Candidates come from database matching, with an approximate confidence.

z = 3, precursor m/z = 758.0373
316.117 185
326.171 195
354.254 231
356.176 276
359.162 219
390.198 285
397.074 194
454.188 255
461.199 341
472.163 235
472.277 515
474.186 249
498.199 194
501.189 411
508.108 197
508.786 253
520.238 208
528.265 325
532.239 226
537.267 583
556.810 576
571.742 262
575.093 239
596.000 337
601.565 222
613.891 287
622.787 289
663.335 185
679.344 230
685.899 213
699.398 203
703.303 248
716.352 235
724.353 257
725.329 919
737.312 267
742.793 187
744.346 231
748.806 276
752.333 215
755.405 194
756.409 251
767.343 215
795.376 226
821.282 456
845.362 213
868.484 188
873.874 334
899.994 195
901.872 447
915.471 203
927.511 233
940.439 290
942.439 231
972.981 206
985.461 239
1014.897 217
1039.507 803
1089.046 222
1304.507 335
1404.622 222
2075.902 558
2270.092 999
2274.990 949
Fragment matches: y7 = 755.405, y8 = 868.484, y10++ = 556.810, b3 = 356.176, b8 = 845.362, b13 = 1404.622, b11-H2O++ = 571.742
Match: AHFSISN(deam)SAEDPFIAIHAESK, 20%; alternatively AHFSISNSAEDPFIAIHAESK picked at isotope +1, 10%
A deamidated peptide is hard to tell from a heavier isotope of the unmodified one.
Neutral mass: 2271.090 Da

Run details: Digestion of the proteins employed trypsin. Recorded on Q Exactive.